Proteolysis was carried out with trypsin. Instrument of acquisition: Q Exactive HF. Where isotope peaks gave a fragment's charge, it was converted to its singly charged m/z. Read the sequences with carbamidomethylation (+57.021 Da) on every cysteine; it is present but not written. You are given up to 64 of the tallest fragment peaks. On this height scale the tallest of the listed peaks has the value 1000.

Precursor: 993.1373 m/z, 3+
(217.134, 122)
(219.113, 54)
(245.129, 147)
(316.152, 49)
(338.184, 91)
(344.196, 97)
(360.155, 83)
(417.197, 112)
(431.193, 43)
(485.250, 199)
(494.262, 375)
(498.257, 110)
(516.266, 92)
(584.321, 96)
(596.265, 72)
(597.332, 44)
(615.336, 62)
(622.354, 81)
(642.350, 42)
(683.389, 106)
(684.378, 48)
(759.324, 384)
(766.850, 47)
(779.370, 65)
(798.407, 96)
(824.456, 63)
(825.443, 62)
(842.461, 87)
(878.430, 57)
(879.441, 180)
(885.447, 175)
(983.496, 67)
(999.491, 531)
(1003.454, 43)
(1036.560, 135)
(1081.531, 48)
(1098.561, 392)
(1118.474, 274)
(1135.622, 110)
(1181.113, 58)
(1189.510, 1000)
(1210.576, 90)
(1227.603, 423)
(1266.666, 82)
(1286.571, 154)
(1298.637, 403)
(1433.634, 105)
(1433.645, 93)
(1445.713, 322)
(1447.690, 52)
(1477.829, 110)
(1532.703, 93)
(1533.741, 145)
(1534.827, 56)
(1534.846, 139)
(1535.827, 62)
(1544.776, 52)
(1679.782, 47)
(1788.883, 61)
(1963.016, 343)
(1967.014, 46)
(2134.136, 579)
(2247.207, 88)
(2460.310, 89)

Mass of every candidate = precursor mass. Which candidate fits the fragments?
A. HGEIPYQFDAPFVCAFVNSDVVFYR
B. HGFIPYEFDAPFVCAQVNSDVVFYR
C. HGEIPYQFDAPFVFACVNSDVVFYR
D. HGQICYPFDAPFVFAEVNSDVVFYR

Chosen: D (HGQICYPFDAPFVFAEVNSDVVFYR). Matches among the b and y ions: 9 for A, 8 for B, 9 for C and 23 for D.

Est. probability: 99%
Peak assignments:
internal-PF-CO	217.134
internal-FA	219.113
internal-PF	245.129
y2	338.184
internal-PFV	344.196
internal-PFD	360.155
internal-PFDA	431.193
y3	485.250
y4	584.321
b5	596.265
y5	683.389
b6	759.324
b13 2+	766.850
y6	798.407
y7	885.447
y8	999.491
b8	1003.454
y9-NH3	1081.531
y9	1098.561
b9	1118.474
b10	1189.510
y10-NH3	1210.576
y10	1227.603
b11	1286.571
y11	1298.637
b12	1433.634
y12	1445.713
b13	1532.703
y13	1544.776
b14	1679.782
y15	1788.883